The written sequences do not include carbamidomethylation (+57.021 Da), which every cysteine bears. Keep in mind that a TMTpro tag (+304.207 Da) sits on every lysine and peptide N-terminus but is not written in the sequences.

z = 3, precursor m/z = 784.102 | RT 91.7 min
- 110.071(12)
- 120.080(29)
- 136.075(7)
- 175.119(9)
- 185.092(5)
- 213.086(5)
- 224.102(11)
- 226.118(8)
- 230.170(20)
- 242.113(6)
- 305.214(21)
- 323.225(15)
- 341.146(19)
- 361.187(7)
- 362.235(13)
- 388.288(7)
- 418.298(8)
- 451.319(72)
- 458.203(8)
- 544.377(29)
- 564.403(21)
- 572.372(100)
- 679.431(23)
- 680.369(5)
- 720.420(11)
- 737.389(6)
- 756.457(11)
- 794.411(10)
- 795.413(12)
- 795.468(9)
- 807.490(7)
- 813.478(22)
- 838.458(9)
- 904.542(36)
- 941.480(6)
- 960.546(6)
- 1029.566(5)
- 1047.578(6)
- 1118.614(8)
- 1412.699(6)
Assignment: GPLPSGFSAVNDPQDIK - 0.99
Bonds covered: 12 of 16; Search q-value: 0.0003; Source protein: Multivesicular body subunit 12A (Mvb12a, Q78HU3); Protein positions: 78-94; Species: Mus musculus; Order taken from the database: P2-L3, P4-S5, V10-D12
Peak labels:
| m/z | ion |
|---|---|
| 120.080 | immonium F |
| 185.092 | PS internal |
| 213.086 | DP internal |
| 224.102 | PSG-18 internal |
| 226.118 | PQ internal |
| 242.113 | PSG internal |
| 305.214 | whole tag |
| 341.146 | DPQ internal |
| 362.235 | b1 |
| 451.319 | y1 |
| 544.377 | a3 |
| 564.403 | y2 |
| 572.372 | b3 |
| 679.431 | y3 |
| 756.457 | b5 |
| 795.468 | b6-18 |
| 807.490 | y4 |
| 813.478 | b6 |
| 904.542 | y5 |
| 960.546 | b7 |
| 1029.566 | b8-18 |
| 1047.578 | b8 |
| 1118.614 | b9 |

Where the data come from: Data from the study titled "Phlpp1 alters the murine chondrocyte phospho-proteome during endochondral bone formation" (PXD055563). Sample organism: Mus musculus. Experimental condition: material: chondrocytes; extract: total protein (unenriched); fraction: 06. Peptides were produced with trypsin as the protease. Note that the instrument was Orbitrap Fusion Lumos.